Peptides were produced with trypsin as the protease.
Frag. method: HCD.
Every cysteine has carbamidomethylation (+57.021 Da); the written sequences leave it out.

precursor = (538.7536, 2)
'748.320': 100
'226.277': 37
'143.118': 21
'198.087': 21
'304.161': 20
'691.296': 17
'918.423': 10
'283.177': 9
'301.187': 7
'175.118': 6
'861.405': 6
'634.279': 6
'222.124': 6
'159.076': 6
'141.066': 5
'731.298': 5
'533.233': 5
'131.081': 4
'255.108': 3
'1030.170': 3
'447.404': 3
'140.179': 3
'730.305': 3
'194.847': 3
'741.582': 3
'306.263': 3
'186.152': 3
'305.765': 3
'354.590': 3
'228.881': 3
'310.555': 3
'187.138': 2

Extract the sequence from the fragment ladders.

Precursor m/z = 538.7536, charge = 2+, neutral mass = 1075.493 Da.

y ions, from the C-terminus, starting at water plus a proton (19.018):
y1 175.118: +156.100 = R
y2 304.161: +129.043 = E
y4 533.233: +229.072 = possibly D + N (order not shown)
y5 634.279: +101.046 = T
y6 691.296: +57.017 = G
y7 748.320: +57.024 = G
y8 861.405: +113.085 = L/I
y9 918.423: +57.018 = G
Going from the last y ion to the whole peptide (MH+): 158.08 = possibly A + S, or G + T (order not shown)

Partial sequence: <gap 158.08>GLGGT<gap 229.072>ER. Leu and Ile weigh the same, so both are written L.

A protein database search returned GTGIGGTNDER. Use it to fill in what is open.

158.08: GT, 158.069 by calculation
229.072: ND, 229.070 by calculation
Whole peptide: calculated 1075.489 Da, measured 1075.493.

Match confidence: very high, 99%
Assigned peaks: a2 = 131.081 | b2-H2O = 141.066 | b2 = 159.076 | y1 = 175.118 | b3-H2O = 198.087 | y2 = 304.161 | y4 = 533.233 | y5 = 634.279 | y6 = 691.296 | y7-H2O = 730.305 | y7-NH3 = 731.298 | y7 = 748.320 | y8 = 861.405 | y9 = 918.423